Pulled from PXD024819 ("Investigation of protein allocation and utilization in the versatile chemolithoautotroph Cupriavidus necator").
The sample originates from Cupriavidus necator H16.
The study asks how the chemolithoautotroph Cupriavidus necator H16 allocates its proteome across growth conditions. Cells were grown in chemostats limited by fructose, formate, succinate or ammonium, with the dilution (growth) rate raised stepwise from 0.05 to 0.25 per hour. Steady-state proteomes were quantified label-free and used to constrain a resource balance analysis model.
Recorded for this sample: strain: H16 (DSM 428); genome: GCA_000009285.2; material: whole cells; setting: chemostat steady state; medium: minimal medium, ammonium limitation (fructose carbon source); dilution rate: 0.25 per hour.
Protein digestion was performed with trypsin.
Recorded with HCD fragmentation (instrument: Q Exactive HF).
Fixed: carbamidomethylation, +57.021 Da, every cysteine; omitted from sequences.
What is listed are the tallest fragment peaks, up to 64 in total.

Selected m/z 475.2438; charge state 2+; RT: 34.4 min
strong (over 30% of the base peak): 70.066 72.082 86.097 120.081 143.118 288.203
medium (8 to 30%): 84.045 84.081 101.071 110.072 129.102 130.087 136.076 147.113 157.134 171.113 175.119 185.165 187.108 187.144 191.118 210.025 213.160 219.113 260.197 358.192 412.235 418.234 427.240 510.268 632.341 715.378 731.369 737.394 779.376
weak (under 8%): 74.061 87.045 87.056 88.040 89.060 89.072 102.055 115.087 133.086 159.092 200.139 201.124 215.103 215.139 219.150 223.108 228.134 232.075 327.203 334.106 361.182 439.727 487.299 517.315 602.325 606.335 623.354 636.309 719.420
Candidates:
* AVM[+15.9949]DAWLK: 99%
Calculated monoisotopic mass: 948.4739 Da | Precursor mass error: -0.9 ppm | Intensity explained: 44% | Source protein: (2Fe-2S)-binding protein (coxS2, Q0KDS3) | Location: 86-93 | Species: Cupriavidus necator | Neutral mass: 948.473 Da | Stretches of unproven order: A5-W6
Annotation: 72.082 (immonium V) | 84.081 (immonium K-NH3) | 86.097 (immonium L/I) | 88.040 (immonium D) | 129.102 (y1-H2O+) | 130.087 (y1-NH3+) | 143.118 (a2+) | 147.113 (y1+) | 159.092 (immonium W) | 171.113 (b2+) | 260.197 (y2+) | 334.106 (int M[+15.9949]DA) | 439.727 (y7++) | 517.315 (y4+) | 632.341 (y5+) | 715.378 (y6-CH4SO+) | 779.376 (y6+)